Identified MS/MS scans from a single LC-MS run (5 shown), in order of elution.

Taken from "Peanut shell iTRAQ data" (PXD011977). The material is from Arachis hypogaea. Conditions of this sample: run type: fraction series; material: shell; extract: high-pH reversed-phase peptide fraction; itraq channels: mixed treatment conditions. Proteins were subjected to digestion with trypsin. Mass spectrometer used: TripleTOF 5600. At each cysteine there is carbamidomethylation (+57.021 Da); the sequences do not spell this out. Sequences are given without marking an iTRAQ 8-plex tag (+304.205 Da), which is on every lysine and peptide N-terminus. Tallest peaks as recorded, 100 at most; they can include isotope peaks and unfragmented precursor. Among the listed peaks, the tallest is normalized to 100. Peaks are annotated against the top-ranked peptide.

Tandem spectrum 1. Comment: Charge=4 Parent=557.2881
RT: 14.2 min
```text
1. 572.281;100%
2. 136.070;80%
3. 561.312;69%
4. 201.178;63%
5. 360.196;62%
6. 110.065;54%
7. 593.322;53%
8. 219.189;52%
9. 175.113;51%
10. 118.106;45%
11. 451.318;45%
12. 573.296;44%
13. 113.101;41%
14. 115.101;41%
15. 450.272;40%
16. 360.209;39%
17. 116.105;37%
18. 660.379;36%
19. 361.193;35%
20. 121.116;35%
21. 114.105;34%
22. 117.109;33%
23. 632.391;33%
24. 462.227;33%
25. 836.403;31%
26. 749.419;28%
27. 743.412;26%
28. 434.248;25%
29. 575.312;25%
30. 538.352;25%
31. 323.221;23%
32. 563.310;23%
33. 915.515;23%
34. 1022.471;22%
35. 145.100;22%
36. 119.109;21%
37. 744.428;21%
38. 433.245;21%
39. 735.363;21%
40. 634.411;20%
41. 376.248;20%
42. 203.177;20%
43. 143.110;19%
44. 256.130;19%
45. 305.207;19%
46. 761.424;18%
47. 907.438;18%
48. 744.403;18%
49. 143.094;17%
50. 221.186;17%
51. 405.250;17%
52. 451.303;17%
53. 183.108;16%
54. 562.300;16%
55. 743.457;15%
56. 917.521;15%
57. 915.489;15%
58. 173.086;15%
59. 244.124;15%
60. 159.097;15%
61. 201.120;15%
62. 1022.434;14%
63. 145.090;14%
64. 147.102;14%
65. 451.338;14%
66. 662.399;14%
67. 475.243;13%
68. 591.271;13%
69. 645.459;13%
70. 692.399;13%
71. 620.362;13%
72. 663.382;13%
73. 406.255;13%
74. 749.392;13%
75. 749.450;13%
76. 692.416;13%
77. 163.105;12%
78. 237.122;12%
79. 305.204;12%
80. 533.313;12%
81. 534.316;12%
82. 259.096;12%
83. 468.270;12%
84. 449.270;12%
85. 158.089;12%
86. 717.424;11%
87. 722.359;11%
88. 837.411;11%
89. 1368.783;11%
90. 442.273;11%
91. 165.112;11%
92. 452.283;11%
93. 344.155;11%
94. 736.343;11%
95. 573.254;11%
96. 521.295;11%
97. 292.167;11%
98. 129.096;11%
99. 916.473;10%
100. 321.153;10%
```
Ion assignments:
* 462.227 = y4
* 591.271 = y5
* 1022.434 = y9
* 449.270 = b2
* 593.322 = b4
* 692.399 = b5
* 749.419 = b6
* 158.089 = y1-NH3
* 344.155 = y3-NH3
* 573.254 = y5-H2O
* 575.312 = b4-H2O
* 113.101 = tag reporter
* 114.105 = tag reporter
* 116.105 = tag reporter
* 117.109 = tag reporter
* 118.106 = tag reporter
* 119.109 = tag reporter
* 121.116 = tag reporter
Leading candidate: GSSGVGLTAAVTSDQETGER
Match confidence: very likely, 90%
Elemental formula: C83[13C]7H152N27[15N]O37; Observed mass: 2225.123 Da

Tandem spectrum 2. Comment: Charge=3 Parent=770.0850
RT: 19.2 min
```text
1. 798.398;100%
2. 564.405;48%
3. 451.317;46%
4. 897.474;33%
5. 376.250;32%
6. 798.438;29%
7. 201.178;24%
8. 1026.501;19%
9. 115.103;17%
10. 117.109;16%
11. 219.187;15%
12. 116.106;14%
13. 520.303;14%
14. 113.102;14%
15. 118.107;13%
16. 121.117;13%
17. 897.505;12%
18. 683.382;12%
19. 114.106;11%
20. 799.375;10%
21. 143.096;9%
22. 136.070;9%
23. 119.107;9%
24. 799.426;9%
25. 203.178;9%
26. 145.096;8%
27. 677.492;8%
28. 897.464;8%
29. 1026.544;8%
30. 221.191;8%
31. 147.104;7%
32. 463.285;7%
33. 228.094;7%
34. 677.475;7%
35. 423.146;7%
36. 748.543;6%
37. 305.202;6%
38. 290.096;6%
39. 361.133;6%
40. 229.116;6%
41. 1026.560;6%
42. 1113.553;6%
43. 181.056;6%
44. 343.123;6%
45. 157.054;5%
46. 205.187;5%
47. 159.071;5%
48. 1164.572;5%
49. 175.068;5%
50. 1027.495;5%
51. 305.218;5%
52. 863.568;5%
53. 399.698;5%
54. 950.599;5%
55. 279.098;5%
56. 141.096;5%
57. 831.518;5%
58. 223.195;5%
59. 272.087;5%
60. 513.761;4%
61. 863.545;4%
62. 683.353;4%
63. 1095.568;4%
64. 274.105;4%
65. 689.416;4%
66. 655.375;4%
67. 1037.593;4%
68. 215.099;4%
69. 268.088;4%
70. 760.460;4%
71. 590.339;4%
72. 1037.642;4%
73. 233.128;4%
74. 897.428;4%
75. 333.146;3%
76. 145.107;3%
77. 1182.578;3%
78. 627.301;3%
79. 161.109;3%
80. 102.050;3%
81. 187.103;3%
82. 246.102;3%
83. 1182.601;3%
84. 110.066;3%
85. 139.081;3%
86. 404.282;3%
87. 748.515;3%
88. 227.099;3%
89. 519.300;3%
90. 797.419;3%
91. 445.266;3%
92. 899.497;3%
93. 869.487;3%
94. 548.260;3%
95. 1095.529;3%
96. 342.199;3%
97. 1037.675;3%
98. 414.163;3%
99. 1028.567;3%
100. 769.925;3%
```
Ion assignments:
* 451.317 = y1
* 564.405 = y2
* 677.492 = y3
* 748.515 = y4
* 863.545 = y5
* 950.599 = y6
* 376.250 = b1
* 463.285 = b2
* 520.303 = b3
* 683.353 = b4
* 798.398 = b5
* 897.464 = b6
* 1026.501 = b7
* 1113.553 = b8
* 445.266 = b2-H2O
* 1095.529 = b8-H2O
* 1182.578 = b9-H2O
* 655.375 = a4
* 272.087 = SSD-H2O internal
* 274.105 = SDA internal
* 279.098 = YD internal
* 290.096 = SSD internal
* 361.133 = ASSD internal
* 113.102 = tag reporter
* 114.106 = tag reporter
* 115.103 = tag reporter
* 116.106 = tag reporter
* 117.109 = tag reporter
* 118.107 = tag reporter
* 119.107 = tag reporter
* 121.117 = tag reporter
Leading candidate: ASGYDVESSASSDAILK
Match confidence: near certain, 99%
Elemental formula: C85[13C]14H162N24[15N]2O36; Observed mass: 2307.233 Da

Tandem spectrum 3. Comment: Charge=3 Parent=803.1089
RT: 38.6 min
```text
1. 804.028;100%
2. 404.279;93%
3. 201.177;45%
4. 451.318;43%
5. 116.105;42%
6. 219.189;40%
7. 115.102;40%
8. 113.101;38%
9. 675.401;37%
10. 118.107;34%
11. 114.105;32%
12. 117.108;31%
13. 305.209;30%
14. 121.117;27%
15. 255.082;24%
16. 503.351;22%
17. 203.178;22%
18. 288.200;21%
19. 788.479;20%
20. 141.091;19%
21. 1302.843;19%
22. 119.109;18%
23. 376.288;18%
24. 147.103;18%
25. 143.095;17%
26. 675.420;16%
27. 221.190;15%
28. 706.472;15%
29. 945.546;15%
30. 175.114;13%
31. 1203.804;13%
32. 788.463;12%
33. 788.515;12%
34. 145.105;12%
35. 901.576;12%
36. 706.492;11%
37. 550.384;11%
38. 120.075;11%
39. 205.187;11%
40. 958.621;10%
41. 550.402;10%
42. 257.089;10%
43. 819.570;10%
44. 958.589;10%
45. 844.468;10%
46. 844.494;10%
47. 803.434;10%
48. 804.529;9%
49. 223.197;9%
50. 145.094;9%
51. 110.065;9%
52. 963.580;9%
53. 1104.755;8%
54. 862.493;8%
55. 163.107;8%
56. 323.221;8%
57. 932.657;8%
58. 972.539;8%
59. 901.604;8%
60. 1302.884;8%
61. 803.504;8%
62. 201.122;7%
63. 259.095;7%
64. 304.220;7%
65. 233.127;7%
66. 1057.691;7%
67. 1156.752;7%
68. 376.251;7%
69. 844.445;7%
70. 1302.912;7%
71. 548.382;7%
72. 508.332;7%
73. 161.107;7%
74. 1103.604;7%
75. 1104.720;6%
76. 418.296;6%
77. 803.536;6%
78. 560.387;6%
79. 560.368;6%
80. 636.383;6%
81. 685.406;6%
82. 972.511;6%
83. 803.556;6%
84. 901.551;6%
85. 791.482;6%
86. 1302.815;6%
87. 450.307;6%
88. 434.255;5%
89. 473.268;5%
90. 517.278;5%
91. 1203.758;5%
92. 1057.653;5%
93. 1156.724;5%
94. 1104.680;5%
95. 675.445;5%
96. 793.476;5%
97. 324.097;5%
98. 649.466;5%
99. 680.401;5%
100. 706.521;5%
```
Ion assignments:
* 288.200 = y2
* 844.445 = y8
* 972.511 = y10
* 418.296 = b1
* 862.493 = b6
* 844.494 = b6-H2O
* 945.546 = b7-H2O
* 113.101 = tag reporter
* 114.105 = tag reporter
* 115.102 = tag reporter
* 116.105 = tag reporter
* 117.108 = tag reporter
* 118.107 = tag reporter
* 119.109 = tag reporter
* 121.117 = tag reporter
Leading candidate: LNTSAATLEVMGAPLSGSDIR
Match confidence: very likely, 90%
Elemental formula: C95[13C]7H175N28[15N]O35S; Observed mass: 2406.305 Da
Likely interfering peptide: VVGDLIGVVK (2+), giving y1 451.318, b2 503.351, y2 550.384, b3 560.368, b4 675.401, y4 706.472, b5 788.479, b7 958.589, b8 1057.653, b9 1156.724, y9 1203.758

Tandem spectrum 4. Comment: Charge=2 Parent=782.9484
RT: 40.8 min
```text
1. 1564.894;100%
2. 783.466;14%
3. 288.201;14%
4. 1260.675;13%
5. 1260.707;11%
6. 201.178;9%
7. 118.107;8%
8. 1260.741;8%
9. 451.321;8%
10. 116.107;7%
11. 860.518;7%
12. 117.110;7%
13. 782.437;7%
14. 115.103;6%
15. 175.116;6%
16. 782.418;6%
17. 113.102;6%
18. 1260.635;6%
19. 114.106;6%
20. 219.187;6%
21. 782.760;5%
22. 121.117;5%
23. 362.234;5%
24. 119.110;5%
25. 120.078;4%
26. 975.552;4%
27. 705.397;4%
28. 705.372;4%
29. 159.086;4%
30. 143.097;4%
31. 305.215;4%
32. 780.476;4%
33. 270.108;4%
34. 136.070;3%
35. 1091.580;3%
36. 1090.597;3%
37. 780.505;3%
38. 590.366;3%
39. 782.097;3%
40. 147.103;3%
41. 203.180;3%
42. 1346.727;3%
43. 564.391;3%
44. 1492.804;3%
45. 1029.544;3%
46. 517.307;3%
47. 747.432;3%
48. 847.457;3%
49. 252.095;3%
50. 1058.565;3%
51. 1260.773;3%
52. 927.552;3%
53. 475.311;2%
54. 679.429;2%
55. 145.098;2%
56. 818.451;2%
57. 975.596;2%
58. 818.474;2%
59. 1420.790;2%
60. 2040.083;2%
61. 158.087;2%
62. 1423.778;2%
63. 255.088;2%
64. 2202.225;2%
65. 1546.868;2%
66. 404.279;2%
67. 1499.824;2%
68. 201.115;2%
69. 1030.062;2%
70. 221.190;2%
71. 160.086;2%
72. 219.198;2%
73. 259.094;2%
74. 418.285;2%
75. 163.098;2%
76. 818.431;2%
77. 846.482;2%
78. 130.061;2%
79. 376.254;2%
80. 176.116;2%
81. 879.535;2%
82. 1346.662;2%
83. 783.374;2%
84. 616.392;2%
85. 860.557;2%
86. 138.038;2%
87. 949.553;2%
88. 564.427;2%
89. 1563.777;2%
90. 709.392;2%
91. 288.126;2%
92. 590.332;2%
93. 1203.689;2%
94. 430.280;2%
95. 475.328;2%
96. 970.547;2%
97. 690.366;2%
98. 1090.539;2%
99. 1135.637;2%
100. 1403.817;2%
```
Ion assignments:
* 175.116 = y1
* 430.280 = y4
* 517.307 = y5
* 747.432 = y7
* 860.518 = y8
* 1090.539 = y10
* 362.234 = b1
* 475.311 = b2
* 590.332 = b3
* 705.372 = b4
* 818.451 = b5
* 305.215 = whole tag
* 113.102 = tag reporter
* 114.106 = tag reporter
* 115.103 = tag reporter
* 116.107 = tag reporter
* 117.110 = tag reporter
* 118.107 = tag reporter
* 119.110 = tag reporter
* 121.117 = tag reporter
Leading candidate: GIDDIMVSLAAR
Match confidence: very likely, 90%
Elemental formula: C60[13C]7H117N18[15N]O21S; Observed mass: 1563.882 Da

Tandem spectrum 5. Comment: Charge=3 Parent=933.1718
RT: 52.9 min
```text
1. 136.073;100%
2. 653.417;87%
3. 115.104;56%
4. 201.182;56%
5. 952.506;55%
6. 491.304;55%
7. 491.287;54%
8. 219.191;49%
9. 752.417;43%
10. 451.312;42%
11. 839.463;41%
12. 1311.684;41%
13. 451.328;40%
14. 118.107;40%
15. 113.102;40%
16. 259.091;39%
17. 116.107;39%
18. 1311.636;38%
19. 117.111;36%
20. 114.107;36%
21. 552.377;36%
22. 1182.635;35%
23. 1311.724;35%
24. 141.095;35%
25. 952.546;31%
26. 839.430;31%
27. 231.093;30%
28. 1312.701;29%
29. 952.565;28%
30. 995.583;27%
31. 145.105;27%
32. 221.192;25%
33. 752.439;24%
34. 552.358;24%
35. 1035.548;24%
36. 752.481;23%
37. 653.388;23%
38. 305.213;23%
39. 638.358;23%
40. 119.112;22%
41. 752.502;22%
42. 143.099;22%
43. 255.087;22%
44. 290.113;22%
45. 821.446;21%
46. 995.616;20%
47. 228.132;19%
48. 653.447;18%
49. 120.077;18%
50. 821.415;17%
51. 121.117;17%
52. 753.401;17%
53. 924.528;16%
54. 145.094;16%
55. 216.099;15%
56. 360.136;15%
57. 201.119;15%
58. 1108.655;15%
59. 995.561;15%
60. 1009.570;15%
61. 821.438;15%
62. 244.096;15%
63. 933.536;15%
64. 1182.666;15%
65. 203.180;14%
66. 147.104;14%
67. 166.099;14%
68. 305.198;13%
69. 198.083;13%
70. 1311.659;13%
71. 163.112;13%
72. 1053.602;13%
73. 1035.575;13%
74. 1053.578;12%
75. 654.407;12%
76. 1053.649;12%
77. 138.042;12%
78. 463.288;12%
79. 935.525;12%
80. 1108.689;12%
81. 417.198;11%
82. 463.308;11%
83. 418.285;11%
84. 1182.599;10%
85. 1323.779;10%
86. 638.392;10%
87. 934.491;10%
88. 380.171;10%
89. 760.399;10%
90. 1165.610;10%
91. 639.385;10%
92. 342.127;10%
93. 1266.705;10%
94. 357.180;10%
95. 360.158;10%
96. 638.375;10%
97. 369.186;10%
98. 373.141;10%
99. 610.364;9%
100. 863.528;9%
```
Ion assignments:
* 451.312 = y1
* 552.358 = y2
* 653.417 = y3
* 752.481 = y4
* 995.561 = y6
* 1108.655 = y7
* 1266.705 = y9
* 491.287 = b1
* 638.358 = b2
* 752.417 = b3
* 839.430 = b4
* 952.506 = b5
* 1053.578 = b6
* 1182.599 = b7
* 1311.659 = b8
* 863.528 = y5-H2O
* 821.415 = b4-H2O
* 1035.548 = b6-H2O
* 463.288 = a1
* 610.364 = a2
* 342.127 = TEE-H2O internal
* 360.136 = TEE internal
* 136.073 = Y immonium
* 305.213 = whole tag
* 113.102 = tag reporter
* 114.107 = tag reporter
* 115.104 = tag reporter
* 116.107 = tag reporter
* 117.111 = tag reporter
* 118.107 = tag reporter
* 119.112 = tag reporter
* 121.117 = tag reporter
Leading candidate: WFNSITEEYGSAINEVTTK
Match confidence: near certain, 99%
Elemental formula: C112[13C]14H193N29[15N]2O40; Observed mass: 2796.494 Da